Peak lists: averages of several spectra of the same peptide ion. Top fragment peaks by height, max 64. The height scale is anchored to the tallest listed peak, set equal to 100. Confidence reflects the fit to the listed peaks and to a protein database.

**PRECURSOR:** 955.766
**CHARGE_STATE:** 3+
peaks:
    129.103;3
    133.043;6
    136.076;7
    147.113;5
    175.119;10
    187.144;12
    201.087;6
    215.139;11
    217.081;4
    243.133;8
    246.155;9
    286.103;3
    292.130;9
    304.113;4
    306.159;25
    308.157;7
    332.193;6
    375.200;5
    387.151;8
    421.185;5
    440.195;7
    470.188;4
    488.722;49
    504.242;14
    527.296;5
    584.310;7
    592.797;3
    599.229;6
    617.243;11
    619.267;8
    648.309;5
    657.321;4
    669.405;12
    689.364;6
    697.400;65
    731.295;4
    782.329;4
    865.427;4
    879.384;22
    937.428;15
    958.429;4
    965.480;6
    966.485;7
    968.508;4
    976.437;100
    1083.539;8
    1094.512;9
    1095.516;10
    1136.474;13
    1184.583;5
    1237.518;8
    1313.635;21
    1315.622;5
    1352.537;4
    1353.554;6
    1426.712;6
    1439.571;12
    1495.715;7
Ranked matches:
#1 REQLGLPSSDTEISDTC[Carbamidomethyl]PPYDEEAR	secure
Elemental formula: C118H185N33O48S | Cleavages seen: 19 of 24
Labelled peaks:
133.043  C(cam) immonium
136.076  Y immonium
175.119  y1
201.087  int. EA
215.139  int. EI-CO
217.081  int. DT
243.133  int. EI
246.155  y2
286.103  int. SDT-H2O
304.113  int. SDT
375.200  y3
387.151  int. PSSD
440.195  y7 2+
488.722  y8 2+
504.242  y4
527.296  b4
584.310  b5
592.797  b11 2+
617.243  int. PSSDTE
619.267  y5
648.309  b12-H2O 2+
657.321  b12 2+
669.405  a6
697.400  b6
731.295  int. PPYDEE
782.329  y6
865.427  b16 2+
879.384  y7
958.429  y8-H2O
968.508  b9
976.437  y8
1083.539  b10
1136.474  y9
1184.583  b11
1237.518  y10
1313.635  b12
1352.537  y11
1353.554  y11 isotope
1426.712  b13
1439.571  y12
1495.715  b14-H2O

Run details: Sampled organism(s): Escherichia coli. These are HCD spectra.